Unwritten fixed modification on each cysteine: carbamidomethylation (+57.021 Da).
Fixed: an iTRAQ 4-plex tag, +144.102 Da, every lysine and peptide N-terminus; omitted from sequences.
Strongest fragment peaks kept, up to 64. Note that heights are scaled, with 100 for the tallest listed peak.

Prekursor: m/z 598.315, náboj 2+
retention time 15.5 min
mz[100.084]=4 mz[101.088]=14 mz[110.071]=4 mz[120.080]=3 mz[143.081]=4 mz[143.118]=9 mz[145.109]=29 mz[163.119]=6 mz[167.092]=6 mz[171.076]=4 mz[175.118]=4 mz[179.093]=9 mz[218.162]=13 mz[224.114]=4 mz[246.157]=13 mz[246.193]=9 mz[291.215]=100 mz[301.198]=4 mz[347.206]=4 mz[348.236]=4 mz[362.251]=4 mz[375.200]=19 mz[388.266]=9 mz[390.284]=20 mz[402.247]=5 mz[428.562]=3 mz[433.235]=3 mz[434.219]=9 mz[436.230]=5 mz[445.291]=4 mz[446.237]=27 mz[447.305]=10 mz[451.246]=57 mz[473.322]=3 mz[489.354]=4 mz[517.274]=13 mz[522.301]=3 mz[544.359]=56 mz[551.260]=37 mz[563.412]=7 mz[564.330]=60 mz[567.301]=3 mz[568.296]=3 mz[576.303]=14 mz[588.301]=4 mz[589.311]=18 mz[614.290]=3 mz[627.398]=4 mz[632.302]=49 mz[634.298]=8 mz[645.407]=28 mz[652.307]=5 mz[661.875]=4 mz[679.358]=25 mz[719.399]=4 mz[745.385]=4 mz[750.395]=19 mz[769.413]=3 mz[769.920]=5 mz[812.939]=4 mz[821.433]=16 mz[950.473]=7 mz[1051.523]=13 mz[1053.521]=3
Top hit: TEAADLCK
Conf.: 99%
Modifications: only the fixed ones; Formula: C44[13C]6H86N12[15N]2O17S; Calculated monoisotopic mass: 1194.6158 Da; Taxon: Homo sapiens
Interpreted peaks: 143.081 -> int AA, 145.109 -> cleaved tag, 218.162 -> a1, 246.157 -> b1, 291.215 -> y1, 347.206 -> a2, 375.200 -> b2, 433.235 -> y2-H2O, 434.219 -> y2-NH3, 446.237 -> b3, 451.246 -> y2, 517.274 -> b4, 564.330 -> y3, 589.311 -> p-H2O²⁺, 614.290 -> b5-H2O, 632.302 -> b5, 679.358 -> y4, 745.385 -> b6, 750.395 -> y5, 821.433 -> y6, 950.473 -> y7

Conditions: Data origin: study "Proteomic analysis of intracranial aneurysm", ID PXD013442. The sample was sourced from Homo sapiens. The sample: material: brain vessel tissue; groups in itraq mix: control and three intracranial aneurysm subgroups (pooled). The proteins underwent trypsin digestion. Peptides were fragmented with HCD and the spectra were recorded on LTQ Orbitrap.